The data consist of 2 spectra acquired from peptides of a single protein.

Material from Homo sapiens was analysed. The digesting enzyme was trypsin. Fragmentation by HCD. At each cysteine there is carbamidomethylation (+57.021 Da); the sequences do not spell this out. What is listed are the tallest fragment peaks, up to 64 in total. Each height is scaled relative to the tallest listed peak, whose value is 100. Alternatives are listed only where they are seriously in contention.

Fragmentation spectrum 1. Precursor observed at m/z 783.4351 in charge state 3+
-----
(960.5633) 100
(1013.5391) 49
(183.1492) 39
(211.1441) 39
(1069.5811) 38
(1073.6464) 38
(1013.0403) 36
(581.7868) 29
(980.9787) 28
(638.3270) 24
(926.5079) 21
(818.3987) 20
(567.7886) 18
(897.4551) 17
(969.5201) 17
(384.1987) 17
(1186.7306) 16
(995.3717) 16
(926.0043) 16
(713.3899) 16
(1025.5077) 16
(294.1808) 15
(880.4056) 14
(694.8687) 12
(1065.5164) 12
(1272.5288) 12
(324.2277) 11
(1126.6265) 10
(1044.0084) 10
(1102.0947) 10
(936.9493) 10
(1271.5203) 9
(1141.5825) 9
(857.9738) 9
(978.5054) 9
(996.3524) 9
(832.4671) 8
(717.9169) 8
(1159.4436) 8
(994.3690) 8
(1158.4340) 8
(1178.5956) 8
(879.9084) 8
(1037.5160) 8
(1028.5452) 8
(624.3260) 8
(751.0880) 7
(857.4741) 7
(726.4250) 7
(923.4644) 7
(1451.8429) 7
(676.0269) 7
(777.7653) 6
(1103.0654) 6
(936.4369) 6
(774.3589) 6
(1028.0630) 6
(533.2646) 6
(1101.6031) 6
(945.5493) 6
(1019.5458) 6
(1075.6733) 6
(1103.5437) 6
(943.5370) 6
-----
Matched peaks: 294.1808 -> y2 +FK | 960.5633 -> y8 | 1073.6464 -> y9 +L | 1186.7306 -> y10 +L | 1451.8429 -> y12 +QH | 726.4250 -> y12(2+) | 857.4741 -> y14(2+) +FD | 926.0043 -> y15(2+) +H | 969.5201 -> y16(2+) +S | 1013.0403 -> y17(2+) +S | 1069.5811 -> y18(2+) +L | 713.3899 -> y18(3+) | 751.0880 -> y19(3+) +L | 211.1441 -> b2 +PL | 324.2277 -> b3 +L | 897.4551 -> b8 | 1025.5077 -> b9 +Q | 581.7868 -> b10(2+) +H | 638.3270 -> b11(2+) +L | 694.8687 -> b12(2+) +L | 1028.0630 -> b18(2+) | 1101.6031 -> b19(2+) +F | 943.5370 -> y8-NH3 | 717.9169 -> y12-NH3(2+) | 1019.5458 -> b18-NH3(2+) | 183.1492 -> a2 | 777.7653 -> precursor-NH3(3+) | 857.9738 -> y14(2+) M+1 | 926.5079 -> y15(2+) M+1 | 1013.5391 -> y17(2+) M+1
Putative IDs:
1) PLLSSHFDQHLLPQRVSVFK, very strong

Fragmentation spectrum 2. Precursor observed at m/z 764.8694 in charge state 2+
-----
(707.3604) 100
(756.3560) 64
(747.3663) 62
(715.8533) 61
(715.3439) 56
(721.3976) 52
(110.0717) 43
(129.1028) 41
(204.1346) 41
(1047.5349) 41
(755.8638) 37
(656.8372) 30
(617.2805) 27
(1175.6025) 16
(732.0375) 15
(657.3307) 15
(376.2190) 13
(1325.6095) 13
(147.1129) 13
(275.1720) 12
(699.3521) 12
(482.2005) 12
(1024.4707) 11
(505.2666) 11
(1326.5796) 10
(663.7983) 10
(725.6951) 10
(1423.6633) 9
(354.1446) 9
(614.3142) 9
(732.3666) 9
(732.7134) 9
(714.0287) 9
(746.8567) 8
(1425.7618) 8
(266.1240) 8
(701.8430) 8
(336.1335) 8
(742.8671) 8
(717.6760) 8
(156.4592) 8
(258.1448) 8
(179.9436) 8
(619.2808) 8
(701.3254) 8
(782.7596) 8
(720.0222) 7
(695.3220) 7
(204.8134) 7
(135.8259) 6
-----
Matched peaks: 147.1129 -> y1 +K | 204.1346 -> y2 +G | 275.1720 -> y3 +A | 376.2190 -> y4 +T | 505.2666 -> y5 +E | 1047.5349 -> y10 | 1175.6025 -> y11 +Q | 656.8372 -> y12(2+) +H | 707.3604 -> y13(2+) +T | 354.1446 -> b3 +N(+0.98)TH | 482.2005 -> b4 +Q | 1024.4707 -> b9 | 1325.6095 -> b12 +ETA | 129.1028 -> y1-H2O | 258.1448 -> y3-NH3 | 617.2805 -> y6-NH3 | 336.1335 -> b3-H2O | 619.2808 -> b11-NH3(2+) | 755.8638 -> precursor-H2O(2+) | 756.3560 -> precursor-NH3(2+) | 266.1240 -> int HQ | 110.0717 -> Imm-H
Putative IDs:
1) N(+0.98)THQSGRLEETAGK, very strong

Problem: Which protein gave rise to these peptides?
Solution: Zinc finger protein 687 (ZNF687, Q8N1G0).

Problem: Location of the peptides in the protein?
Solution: PLLSSHFDQHLLPQRVSVFK (840-859), NTHQSGRLEETAGK (879-892).

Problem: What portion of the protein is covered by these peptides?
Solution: 3% of the protein: 34 of 1237 residues.